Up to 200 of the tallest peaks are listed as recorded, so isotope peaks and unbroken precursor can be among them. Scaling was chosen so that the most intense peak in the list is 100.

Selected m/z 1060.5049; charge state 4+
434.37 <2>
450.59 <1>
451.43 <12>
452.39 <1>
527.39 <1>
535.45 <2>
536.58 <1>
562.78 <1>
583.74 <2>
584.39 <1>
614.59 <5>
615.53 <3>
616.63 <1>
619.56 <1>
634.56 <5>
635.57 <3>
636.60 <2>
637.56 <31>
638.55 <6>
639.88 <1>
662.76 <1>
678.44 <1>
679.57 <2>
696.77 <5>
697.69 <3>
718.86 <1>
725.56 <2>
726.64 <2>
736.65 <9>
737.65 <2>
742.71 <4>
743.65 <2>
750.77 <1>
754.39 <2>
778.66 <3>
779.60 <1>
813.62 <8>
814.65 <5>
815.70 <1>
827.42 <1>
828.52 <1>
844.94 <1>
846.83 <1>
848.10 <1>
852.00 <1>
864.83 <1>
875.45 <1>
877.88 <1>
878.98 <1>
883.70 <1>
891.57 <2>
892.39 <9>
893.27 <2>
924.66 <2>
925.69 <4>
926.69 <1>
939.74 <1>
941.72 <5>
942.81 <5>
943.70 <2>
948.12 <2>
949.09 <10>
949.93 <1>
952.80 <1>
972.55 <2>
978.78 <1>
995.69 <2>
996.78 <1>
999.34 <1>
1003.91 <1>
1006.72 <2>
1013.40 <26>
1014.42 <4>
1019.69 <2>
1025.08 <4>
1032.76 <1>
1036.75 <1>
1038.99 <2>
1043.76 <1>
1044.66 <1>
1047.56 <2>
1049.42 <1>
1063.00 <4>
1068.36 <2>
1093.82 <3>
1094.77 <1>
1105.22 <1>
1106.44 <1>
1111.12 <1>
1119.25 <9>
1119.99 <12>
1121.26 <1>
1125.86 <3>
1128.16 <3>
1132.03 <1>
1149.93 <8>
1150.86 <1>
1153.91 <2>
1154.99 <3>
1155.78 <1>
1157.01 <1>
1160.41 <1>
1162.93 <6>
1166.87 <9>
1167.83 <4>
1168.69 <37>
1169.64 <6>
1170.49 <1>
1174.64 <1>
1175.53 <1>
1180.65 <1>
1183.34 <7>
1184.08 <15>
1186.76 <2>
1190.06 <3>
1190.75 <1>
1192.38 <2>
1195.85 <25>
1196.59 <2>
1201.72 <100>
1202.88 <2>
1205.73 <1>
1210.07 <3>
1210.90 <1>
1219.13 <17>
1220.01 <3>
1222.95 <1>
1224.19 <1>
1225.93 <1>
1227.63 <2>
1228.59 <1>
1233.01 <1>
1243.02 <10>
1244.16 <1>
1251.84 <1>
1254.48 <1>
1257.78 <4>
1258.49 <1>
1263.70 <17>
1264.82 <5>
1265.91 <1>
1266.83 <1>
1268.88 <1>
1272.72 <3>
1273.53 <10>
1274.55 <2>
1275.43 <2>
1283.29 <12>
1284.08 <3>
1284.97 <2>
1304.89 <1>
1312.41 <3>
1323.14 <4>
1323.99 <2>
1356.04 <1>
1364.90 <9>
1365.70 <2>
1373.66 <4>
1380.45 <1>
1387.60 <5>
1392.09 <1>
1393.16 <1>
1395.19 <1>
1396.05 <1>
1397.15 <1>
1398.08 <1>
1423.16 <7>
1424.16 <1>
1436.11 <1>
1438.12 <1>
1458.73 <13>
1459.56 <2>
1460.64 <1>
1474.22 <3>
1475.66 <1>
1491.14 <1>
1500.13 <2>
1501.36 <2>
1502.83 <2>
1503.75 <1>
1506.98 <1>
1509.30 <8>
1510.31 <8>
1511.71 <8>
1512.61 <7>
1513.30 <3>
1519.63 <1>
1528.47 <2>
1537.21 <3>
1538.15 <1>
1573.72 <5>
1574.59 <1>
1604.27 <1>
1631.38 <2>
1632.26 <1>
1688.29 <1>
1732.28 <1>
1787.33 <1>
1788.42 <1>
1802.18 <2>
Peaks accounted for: 637.56 y2, 1458.73 b24++, 451.43 y1, 1243.02 b20++, 736.65 y3, 1509.30 b25++, 638.55 y2 M+1, 925.69 b6, 778.66 b5, 1093.82 y6, 737.65 y3 M+1, 452.39 y1 M+1, 1094.77 y6 M+1, 926.69 b6 M+1, 779.60 b5 M+1
Putative IDs: {"[+304.2071]-GLSSEFQ[+0.9840]IPTASEDHSGSYWC[+57.0215]EAATEDNQVWK[+304.2071]": "doubtful"}
Neutral mass: 4237.990 Da

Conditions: The sample was prepared from Homo sapiens. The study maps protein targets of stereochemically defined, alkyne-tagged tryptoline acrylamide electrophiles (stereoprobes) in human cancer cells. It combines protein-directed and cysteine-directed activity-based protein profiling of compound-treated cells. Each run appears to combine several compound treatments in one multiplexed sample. Sample details: strain: Ramos; material: cells. The proteins were cleaved with trypsin. Ions fragmented via CID. Fragment masses are of low resolution, good to about 0.5 m/z.